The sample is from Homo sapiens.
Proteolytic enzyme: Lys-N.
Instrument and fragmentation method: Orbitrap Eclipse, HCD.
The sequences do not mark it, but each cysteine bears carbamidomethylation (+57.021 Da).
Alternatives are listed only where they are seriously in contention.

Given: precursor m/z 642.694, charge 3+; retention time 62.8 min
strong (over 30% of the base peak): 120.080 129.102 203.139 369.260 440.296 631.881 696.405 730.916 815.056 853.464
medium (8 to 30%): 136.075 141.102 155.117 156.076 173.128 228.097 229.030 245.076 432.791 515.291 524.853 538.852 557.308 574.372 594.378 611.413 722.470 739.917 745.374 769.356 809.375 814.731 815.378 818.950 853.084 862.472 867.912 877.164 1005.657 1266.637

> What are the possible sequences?
* RIVAPGKGILAADESTGSIA - 0.99

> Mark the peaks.
y2 at 203.139 | b3 at 369.260 | b4 at 440.296 | b6 at 594.378 | b7 at 722.470 | b10 at 1005.657 | b11^2+ at 538.852 | b12^2+ at 574.372 | b13^2+ at 631.881 | b14^2+ at 696.405 | b15^2+ at 739.917 | b17^2+ at 818.950 | b18^2+ at 862.472 | b15-18^2+ at 730.916 | b18-18^2+ at 853.464 | int DE at 245.076

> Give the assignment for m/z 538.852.
Ion: b11^2+. m/z: 538.852. Corresponds to the first 11 residues (RIVAPGKGILA), charge 2+.

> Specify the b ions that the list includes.
b3, b4, b6, b7, b10, b11, b12, b13, b14, b15, b17 and b18.

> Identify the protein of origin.
Fructose-bisphosphate aldolase A (ALDOA, P04075), residues 22 to 41.